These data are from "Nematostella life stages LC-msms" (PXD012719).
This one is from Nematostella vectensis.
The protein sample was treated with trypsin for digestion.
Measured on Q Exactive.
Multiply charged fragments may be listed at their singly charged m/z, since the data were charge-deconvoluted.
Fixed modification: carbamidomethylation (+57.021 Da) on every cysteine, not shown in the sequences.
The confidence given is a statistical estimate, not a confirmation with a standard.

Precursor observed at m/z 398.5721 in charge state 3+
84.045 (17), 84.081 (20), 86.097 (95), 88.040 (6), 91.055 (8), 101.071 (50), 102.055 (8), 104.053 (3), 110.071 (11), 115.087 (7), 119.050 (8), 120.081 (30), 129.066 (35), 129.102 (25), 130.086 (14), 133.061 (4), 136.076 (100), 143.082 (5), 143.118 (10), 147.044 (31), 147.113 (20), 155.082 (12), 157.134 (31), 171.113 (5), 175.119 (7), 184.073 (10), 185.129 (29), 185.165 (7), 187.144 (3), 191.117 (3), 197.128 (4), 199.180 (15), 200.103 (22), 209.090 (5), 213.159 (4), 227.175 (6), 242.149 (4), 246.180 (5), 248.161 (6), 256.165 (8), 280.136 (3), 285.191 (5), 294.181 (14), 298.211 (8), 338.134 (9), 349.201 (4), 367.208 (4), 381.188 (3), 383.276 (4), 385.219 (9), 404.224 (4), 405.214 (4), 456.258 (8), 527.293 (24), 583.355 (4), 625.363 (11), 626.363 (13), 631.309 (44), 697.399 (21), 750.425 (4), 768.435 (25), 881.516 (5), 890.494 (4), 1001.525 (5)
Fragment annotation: y1 147.113, y2 248.161, y3 385.219, y4 456.258, y5 527.293, y6 626.363, y7 697.399, y7++ 349.201, y8 768.435, y9 881.516, b2 129.066, b3 200.103, y1-H2O 129.102, y1-NH3 130.086, y3-H2O 367.208, y8-H2O 750.425, a2 101.071, AAV internal 242.149, AAL internal 256.165, ALI internal 298.211, AAHT internal 381.188, imm. K-NH3 84.081, imm. L/I 86.097, imm. H 110.071
Proposed peptide: GAALIAAVAAHTK (0.99)
Modifications: none; Molecular formula: C53H92N16O15; Share of listed intensity explained: 47%; Cleavages seen: 11 of 12; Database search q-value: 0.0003; Observed mass: 1192.694 Da